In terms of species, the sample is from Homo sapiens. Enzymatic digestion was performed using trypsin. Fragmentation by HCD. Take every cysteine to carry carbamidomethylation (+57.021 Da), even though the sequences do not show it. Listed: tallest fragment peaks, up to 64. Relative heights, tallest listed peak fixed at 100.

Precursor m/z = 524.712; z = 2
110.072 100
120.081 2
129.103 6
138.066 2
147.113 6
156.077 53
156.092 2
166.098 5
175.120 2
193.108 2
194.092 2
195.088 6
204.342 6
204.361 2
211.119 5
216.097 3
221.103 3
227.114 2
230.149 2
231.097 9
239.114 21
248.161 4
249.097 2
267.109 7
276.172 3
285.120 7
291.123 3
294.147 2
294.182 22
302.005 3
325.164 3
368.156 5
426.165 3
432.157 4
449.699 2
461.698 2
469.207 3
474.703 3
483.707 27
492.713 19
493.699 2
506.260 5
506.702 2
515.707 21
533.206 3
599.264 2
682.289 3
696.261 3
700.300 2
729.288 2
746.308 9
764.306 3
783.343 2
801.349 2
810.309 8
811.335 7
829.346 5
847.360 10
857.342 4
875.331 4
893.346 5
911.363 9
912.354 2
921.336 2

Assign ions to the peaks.
156.077 -> y1 +H | 285.120 -> y2 +E | 432.157 -> y3 +M[Oxidation] | 533.206 -> y4 +T | 267.109 -> y4++ | 696.261 -> y5 +Y | 810.309 -> y6 +N | 911.363 -> y7 +T | 239.114 -> b2 +HT | 764.306 -> b6 | 893.346 -> b7 +E | 138.066 -> y1-H2O | 368.156 -> y3-CH4SO | 469.207 -> y4-CH4SO | 746.308 -> y6-CH4SO | 847.360 -> y7-CH4SO | 221.103 -> b2-H2O | 599.264 -> b5-H2O | 829.346 -> b7-CH4SO | 875.331 -> b7-H2O | 211.119 -> a2 | 325.164 -> a3 | 492.713 -> prec-CH4SO++ | 515.707 -> prec-H2O++ | 216.097 -> int(TN) | 110.072 -> Imm-H

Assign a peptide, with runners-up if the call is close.
HTNYTM[Oxidation]EH (confidence 99%)

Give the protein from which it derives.
Alpha-actinin-1 (ACTN1, P12814), residues 705 to 712 (other genes whose proteins hold it: 2).

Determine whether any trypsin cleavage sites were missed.
None were missed.